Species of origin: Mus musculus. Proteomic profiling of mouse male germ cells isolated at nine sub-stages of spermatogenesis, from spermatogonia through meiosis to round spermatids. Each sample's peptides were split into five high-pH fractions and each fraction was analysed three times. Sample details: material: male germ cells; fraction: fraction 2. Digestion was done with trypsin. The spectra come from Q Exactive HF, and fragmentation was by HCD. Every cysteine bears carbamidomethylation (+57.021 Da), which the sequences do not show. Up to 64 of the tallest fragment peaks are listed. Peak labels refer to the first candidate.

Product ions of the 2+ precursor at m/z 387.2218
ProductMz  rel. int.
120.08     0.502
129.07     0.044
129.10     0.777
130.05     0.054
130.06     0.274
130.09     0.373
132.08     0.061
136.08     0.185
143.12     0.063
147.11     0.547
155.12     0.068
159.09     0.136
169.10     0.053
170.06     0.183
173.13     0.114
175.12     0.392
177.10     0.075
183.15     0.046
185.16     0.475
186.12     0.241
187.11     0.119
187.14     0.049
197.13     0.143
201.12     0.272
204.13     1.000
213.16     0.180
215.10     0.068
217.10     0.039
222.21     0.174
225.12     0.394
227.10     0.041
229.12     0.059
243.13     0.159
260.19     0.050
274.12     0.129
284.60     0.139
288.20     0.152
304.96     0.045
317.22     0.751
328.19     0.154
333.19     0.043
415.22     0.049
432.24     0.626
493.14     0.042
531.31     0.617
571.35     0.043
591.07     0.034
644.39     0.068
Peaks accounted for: 147.11: y1, 204.13: y2, 317.22: y3, 432.24: y4, 531.31: y5, 644.39: y6, 130.05: b1, 243.13: b2, 129.10: y1-H2O, 130.09: y1-NH3, 186.12: y2-H2O, 187.11: y2-NH3, 415.22: y4-NH3, 225.12: b2-H2O, 185.16: int LV-CO, 201.12: int DL-CO, 213.16: int LV, 215.10: int VD, 229.12: int DL, 328.19: int LVD
Putative IDs:
  [+42.0106]-SLVDLGK [high, 99%]
Theoretical neutral mass: 772.4331 Da; Error: -5.2 ppm; Share of listed intensity explained: 68%; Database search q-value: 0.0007; Neutral mass: 772.429 Da; Order not fixed by the main ion series: none